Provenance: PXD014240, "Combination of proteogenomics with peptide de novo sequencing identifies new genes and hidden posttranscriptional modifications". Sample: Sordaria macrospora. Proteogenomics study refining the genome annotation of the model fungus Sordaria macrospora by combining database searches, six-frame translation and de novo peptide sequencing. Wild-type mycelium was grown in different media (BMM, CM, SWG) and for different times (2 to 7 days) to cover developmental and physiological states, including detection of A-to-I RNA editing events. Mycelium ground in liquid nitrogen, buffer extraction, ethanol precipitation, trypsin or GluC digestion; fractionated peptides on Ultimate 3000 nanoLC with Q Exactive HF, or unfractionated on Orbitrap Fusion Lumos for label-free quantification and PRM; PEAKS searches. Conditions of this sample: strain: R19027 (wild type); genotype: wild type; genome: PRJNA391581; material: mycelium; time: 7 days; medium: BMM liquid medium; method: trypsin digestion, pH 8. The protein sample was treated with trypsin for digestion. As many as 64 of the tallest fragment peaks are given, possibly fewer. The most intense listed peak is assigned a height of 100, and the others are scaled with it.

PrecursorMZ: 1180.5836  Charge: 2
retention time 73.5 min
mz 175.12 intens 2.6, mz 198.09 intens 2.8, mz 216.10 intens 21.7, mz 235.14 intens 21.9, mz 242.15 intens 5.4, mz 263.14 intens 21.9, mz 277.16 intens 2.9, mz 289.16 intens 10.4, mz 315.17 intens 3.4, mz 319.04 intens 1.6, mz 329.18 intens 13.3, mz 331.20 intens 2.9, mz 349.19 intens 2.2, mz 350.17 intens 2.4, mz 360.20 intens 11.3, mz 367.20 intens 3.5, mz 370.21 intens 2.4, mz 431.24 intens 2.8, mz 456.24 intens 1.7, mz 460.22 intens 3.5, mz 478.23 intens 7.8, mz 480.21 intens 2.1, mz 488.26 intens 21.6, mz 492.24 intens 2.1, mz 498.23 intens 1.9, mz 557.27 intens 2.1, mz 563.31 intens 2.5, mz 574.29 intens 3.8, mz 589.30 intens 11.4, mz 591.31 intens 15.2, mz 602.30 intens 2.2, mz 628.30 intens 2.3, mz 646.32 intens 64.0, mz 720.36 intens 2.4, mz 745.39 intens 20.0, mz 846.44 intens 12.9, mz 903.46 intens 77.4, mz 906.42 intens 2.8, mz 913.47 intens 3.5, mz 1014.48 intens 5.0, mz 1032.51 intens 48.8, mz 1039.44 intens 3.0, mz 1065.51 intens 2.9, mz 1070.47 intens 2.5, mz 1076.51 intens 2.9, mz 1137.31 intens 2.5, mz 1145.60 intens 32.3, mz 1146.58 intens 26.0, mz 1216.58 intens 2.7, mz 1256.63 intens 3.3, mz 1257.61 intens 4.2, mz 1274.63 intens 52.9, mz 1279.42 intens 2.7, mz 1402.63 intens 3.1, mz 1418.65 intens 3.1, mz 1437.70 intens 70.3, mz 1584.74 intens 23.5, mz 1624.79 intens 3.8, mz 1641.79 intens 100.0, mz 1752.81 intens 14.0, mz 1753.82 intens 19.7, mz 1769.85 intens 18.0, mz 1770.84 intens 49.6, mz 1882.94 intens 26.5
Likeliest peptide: YVSQLQGFYELEGTVGTGAAGGR (confidence 99%)
Molecular formula: C104H158N28O35; Matched intensity: 84%; Bond coverage: 20 of 22; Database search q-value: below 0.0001; Source protein: CSN8/PSMD8/EIF3K domain-containing protein (SMACR_03534, A0A8S9A2V4); Position in protein: 82-104; Taxon: Sordaria macrospora; Measured neutral mass: 2359.153 Da; Order not fixed by the main ion series: Y1-V2
What each peak is: {"y1": 175.12, "internal SQ-H2O": 198.09, "internal SQ": 216.10, "a2": 235.14, "internal QL": 242.15, "b2": 263.14, "y3": 289.16, "internal VSQ": 315.17, "internal SQL": 329.18, "b3": 350.17, "y4": 360.20, "y5": 431.24, "b4-H2O": 460.22, "b4": 478.23, "y6": 488.26, "b5-NH3": 574.29, "y7": 589.30, "b5": 591.31, "y8": 646.32, "y9": 745.39, "y10": 846.44, "y11": 903.46, "b8-NH3": 906.42, "y12-H2O": 1014.48, "y12": 1032.51, "y13": 1145.60, "y14-H2O": 1256.63, "y14-NH3": 1257.61, "y14": 1274.63, "y15": 1437.70, "y16": 1584.74, "y17": 1641.79, "y18-NH3": 1752.81, "b16-H2O": 1753.82, "y18": 1769.85, "y19": 1882.94}